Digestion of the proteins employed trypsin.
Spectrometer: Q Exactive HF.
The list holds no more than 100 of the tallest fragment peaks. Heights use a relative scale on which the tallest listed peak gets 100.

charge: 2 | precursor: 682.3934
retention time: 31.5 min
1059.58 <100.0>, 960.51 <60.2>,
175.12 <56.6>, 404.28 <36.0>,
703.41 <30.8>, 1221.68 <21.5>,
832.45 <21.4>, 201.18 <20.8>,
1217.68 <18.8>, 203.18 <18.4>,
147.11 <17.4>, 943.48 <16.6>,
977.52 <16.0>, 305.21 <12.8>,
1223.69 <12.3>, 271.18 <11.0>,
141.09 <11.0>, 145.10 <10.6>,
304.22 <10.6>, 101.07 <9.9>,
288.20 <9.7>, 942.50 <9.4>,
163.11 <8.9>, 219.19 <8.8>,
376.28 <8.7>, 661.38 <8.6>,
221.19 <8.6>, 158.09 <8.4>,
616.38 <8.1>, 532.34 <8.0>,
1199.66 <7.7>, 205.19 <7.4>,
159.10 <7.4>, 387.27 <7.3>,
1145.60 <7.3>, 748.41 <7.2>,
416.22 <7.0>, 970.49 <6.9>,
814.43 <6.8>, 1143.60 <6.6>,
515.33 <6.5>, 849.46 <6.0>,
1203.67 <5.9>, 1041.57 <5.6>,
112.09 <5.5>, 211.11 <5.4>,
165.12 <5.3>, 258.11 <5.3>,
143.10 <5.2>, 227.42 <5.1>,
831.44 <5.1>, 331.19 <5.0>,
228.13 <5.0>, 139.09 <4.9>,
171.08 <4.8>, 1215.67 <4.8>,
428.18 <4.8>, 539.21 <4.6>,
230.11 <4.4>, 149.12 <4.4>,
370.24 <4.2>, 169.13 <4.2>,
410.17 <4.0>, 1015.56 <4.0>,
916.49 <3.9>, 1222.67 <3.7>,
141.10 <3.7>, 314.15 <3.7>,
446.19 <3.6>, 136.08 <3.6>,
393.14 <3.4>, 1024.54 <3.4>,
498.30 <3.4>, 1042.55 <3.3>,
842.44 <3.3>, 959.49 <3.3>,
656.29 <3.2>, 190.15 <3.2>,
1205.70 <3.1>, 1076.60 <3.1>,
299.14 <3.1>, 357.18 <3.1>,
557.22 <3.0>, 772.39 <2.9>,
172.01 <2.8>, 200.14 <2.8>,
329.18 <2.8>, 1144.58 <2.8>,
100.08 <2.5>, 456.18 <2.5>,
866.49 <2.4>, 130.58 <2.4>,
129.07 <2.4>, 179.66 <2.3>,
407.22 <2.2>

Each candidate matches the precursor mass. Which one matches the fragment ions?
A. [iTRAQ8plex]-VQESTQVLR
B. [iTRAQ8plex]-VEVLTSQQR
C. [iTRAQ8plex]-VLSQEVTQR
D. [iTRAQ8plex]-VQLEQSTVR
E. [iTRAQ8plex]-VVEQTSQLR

A, [iTRAQ8plex]-VQESTQVLR. The b and y ions that match come to 15 for A, 3 for B, 3 for C, 5 for D and 5 for E.

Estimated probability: 0.99
Interpreted peaks: 101.07 is immonium Q; 112.09 is immonium R-NH3; 158.09 is y1-NH3; 175.12 is y1; 200.14 is internal QV-CO; 228.13 is internal QV; 230.11 is internal TQ; 258.11 is internal QE; 271.18 is y2-NH3; 288.20 is y2; 370.24 is y3-NH3; 376.28 is a1; 387.27 is y3; 404.28 is b1; 498.30 is y4-NH3; 515.33 is y4; 532.34 is b2; 616.38 is y5; 661.38 is b3; 703.41 is y6; 748.41 is b4; 814.43 is y7-H2O; 831.44 is b5-H2O; 832.45 is y7; 849.46 is b5; 942.50 is y8-H2O; 943.48 is y8-NH3; 959.49 is b6-H2O; 960.51 is y8; 977.52 is b6; 1059.58 is b7-NH3; 1076.60 is b7